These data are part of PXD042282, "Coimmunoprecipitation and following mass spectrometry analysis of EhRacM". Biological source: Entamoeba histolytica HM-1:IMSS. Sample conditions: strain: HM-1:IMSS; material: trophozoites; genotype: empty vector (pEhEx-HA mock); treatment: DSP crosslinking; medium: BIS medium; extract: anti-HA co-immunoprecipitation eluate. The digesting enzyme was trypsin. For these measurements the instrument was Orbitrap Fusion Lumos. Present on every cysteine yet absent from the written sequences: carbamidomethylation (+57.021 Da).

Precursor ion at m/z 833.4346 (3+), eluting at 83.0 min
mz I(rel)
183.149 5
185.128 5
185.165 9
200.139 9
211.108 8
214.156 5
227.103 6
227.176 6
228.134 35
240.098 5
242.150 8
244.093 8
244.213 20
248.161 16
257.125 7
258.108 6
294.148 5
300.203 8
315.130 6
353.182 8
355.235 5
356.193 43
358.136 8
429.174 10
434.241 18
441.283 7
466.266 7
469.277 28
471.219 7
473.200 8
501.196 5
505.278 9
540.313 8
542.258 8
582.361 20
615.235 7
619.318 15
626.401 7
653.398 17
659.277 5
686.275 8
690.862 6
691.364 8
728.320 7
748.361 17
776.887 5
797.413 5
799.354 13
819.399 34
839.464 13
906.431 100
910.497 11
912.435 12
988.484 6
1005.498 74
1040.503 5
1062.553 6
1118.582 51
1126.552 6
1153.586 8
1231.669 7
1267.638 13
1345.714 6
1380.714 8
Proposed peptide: VQQILAGEAN(+0.98)GANILVSAENAWTK
Reliability: good, 95%
Modified residues: deamidation on N10; Molecular formula: C109H176N30O37; Explained intensity: 74%; Cleavages seen: 18 of 23; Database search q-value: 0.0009; Protein: Triosephosphate isomerase (TPI, O02611); Residues: 54-77; Neutral mass: 2497.282 Da
Assignments:
248.161 → y2 +TK
434.241 → y3 +W
505.278 → y4 +A
619.318 → y5 +N
748.361 → y6 +E
819.399 → y7 +A
906.431 → y8 +S
1005.498 → y9 +V
1118.582 → y10 +L
1231.669 → y11 +I
1345.714 → y12 +N
228.134 → b2 +VQ
356.193 → b3 +Q
469.277 → b4 +I
582.361 → b5 +L
653.398 → b6 +A
839.464 → b8 +GE
910.497 → b9 +A
1153.586 → b12 +N(+0.98)GA
1267.638 → b13 +N
1380.714 → b14 +I
211.108 → b2-NH3
200.139 → a2
441.283 → a4
185.128 → internal LA
214.156 → internal QI-CO
227.176 → internal IL
240.098 → internal AGE-H2O
242.150 → internal QI
244.093 → internal EN
257.125 → internal QQ
258.108 → internal AGE
315.130 → internal AEN
355.235 → internal QIL
358.136 → internal N(+0.98)GAN